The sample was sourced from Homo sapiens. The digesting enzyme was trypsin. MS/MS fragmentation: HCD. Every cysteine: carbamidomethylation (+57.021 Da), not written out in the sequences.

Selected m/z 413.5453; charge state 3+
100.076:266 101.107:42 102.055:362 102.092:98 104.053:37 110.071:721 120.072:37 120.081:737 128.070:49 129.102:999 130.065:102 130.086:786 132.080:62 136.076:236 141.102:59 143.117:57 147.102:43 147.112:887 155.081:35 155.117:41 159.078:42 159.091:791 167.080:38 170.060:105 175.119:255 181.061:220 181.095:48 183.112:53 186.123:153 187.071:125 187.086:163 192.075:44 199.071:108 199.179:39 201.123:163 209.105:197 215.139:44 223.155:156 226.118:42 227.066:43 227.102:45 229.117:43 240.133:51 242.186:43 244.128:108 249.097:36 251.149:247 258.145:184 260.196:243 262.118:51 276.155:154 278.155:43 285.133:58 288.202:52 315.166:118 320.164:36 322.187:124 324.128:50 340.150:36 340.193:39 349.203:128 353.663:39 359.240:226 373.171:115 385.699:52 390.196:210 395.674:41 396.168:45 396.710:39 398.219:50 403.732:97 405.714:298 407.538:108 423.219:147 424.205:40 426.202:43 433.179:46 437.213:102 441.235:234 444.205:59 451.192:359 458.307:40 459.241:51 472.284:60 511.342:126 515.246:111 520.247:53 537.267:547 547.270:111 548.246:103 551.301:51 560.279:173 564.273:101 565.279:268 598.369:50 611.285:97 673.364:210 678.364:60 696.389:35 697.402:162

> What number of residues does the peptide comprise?
The peptide is 10 residues long.

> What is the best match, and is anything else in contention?
EDLAHLHFEK
Match confidence: very strong, 99%

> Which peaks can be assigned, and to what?
K immonium = 101.107 | a1 = 102.055 | H immonium = 110.071 | F immonium = 120.081 | y1-H2O = 129.102 | y1-NH3 = 130.086 | y1 = 147.112 | b2-H2O = 227.066 | y2-H2O = 258.145 | y2 = 276.155 | int. LAH = 322.187 | b3-H2O = 340.150 | y6-H2O++ = 396.710 | int. LHF = 398.219 | y6++ = 405.714 | parent-H2O+++ = 407.538 | y3 = 423.219 | int. DLAH = 437.213 | y7++ = 441.235 | int. AHLH = 459.241 | b5-H2O = 548.246 | y4 = 560.279 | y5 = 673.364